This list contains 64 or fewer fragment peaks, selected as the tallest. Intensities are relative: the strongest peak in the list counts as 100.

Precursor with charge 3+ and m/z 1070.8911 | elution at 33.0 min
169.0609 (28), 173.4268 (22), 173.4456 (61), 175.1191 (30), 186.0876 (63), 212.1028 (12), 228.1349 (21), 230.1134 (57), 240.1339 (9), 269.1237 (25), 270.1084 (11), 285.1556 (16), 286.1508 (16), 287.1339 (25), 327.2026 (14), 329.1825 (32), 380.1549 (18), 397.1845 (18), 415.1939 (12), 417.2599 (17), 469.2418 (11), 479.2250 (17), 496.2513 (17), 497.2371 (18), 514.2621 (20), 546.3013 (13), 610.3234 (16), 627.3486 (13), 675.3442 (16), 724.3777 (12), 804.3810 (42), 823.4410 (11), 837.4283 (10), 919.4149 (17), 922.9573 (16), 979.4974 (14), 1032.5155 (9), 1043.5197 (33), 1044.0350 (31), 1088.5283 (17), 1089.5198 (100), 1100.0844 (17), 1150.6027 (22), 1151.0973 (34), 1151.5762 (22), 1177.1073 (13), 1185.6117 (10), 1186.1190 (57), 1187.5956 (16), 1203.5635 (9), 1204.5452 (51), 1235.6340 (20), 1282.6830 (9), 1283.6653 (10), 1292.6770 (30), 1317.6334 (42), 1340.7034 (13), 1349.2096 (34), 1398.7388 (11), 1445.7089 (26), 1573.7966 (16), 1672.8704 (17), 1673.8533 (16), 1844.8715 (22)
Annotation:
175.12	y1
417.26	y3
546.30	y4
675.34	y5
804.38	y6
919.41	y7
1032.52	y8
1089.52	y9
1204.55	y10
1317.63	y11
1445.71	y12
1573.80	y13
1672.87	y14
1844.87	y16
922.96	y16 2+
979.50	y17 2+
1043.52	y19 2+
1100.08	y20 2+
1150.60	y21 2+
1186.12	y22 2+
1235.63	y23 2+
1292.68	y24 2+
1349.21	y25 2+
1398.74	y26 2+
186.09	b2
287.13	b3
415.19	b4
514.26	b5
627.35	b6
1177.11	y22-H2O 2+
1283.67	y24-H2O 2+
1340.70	y25-NH3 2+
169.06	b2-NH3
269.12	b3-H2O
270.11	b3-NH3
397.18	b4-H2O
496.25	b5-H2O
497.24	b5-NH3
610.32	b6-NH3
823.44	b8-NH3
212.10	QT-H2O internal
228.13	QV internal
230.11	QT internal
285.16	NVA internal
327.20	VLN internal
329.18	TQV internal
1151.10	y21 2+ 13C
Ranked matches:
  GQTQVLNVATLGALGDVQKLDGLDEEENKR - 99%
PTMs: none; Chemical formula: C135H228N40O50; Error: -0.4 ppm; Intensity explained: 79%; Bonds covered: 25 of 29; From protein: Polyribonucleotide nucleotidyltransferase (pnp, Q18BI4); Organism: Clostridioides difficile; Measured neutral mass: 3209.651 Da

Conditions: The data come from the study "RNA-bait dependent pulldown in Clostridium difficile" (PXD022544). Source species: Clostridioides difficile 630. Bait RNAs coupled to adaptor-biotin streptavidin Dynabeads M-270; lysate applied, washed, eluted with LDS sample buffer; LC-MS/MS on Orbitrap Fusion. The peptides result from digestion with trypsin. Instrument: Orbitrap Fusion, HCD.